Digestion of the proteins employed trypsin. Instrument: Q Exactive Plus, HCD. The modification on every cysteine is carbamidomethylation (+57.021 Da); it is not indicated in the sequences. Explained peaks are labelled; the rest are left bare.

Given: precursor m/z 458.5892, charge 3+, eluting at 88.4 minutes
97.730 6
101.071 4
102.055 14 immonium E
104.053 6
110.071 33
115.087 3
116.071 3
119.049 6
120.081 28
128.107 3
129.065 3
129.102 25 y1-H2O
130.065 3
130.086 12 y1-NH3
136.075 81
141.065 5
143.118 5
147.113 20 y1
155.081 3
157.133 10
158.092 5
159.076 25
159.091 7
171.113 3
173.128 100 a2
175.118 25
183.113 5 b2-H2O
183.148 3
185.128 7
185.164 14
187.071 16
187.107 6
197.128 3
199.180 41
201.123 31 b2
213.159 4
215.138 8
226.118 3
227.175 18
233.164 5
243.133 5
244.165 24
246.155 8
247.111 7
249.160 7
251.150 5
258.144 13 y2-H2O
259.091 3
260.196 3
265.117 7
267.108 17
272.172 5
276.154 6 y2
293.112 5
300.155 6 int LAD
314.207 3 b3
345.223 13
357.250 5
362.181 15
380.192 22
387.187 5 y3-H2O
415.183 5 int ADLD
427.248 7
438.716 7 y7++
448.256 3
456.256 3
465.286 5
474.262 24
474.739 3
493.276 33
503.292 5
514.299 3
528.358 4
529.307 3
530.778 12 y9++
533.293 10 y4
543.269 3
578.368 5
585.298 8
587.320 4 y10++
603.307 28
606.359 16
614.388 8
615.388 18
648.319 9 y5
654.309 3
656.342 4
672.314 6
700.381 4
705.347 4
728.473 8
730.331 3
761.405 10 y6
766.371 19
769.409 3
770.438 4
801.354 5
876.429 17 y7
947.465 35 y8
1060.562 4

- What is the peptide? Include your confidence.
  SLLLADLDKEEK (99%)
Probably co-isolated: HELLIYEEVAR (3+), giving y1 at 175.118, y2 at 246.155, b2 at 267.108, y3 at 345.223, b3 at 380.192, y4 at 474.262, b4 at 493.276, y5 at 603.307, b5 at 606.359, y6 at 766.371